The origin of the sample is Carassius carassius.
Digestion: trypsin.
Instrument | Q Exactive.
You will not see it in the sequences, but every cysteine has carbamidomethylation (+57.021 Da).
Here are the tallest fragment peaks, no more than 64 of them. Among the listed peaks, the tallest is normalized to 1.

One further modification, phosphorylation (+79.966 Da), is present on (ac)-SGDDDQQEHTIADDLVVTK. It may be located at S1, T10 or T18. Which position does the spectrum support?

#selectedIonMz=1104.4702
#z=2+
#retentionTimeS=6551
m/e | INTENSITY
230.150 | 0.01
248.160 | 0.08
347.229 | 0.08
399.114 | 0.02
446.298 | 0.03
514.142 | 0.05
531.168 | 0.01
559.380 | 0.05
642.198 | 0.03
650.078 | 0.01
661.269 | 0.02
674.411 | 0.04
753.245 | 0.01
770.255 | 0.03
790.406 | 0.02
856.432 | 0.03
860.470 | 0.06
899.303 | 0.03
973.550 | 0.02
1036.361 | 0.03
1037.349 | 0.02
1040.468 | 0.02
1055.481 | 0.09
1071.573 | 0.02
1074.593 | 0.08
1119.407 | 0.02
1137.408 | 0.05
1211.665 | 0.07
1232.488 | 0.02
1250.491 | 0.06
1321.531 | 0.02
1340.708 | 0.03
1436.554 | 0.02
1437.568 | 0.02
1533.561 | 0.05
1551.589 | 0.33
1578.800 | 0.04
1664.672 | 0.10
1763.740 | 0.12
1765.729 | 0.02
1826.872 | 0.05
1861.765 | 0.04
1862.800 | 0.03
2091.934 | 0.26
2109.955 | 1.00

S1 fits y10 at 1074.593, y11 at 1211.665 and y16 at 1826.872; the alternative, T10, fails to. Ion evidence (y2 at 248.160, y3 at 347.229 and y10 at 1074.593) fits S1, not T18. The site of modification is S1; the peptide is (ac)-S(ph)GDDDQQEHTIADDLVVTK.

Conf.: firm
Annotation:
* 230.150 = y2-H2O
* 248.160 = y2
* 347.229 = y3
* 399.114 = b4-H3PO4
* 446.298 = y4
* 514.142 = b5-H3PO4
* 559.380 = y5
* 642.198 = b6-H3PO4
* 661.269 = b12-H3PO4²⁺
* 674.411 = y6
* 770.255 = b7-H3PO4
* 790.406 = y14-NH3²⁺
* 856.432 = y15²⁺
* 860.470 = y8
* 899.303 = b8-H3PO4
* 973.550 = y9
* 1036.361 = b9-H3PO4
* 1055.481 = p-H3PO4²⁺
* 1074.593 = y10
* 1137.408 = b10-H3PO4
* 1211.665 = y11
* 1250.491 = b11-H3PO4
* 1321.531 = b12-H3PO4
* 1340.708 = y12
* 1436.554 = b13-H3PO4
* 1437.568 = b13-H3PO4 isotope
* 1551.589 = b14-H3PO4
* 1578.800 = y14-H2O
* 1664.672 = b15-H3PO4
* 1763.740 = b16-H3PO4
* 1826.872 = y16
* 1862.800 = b17-H3PO4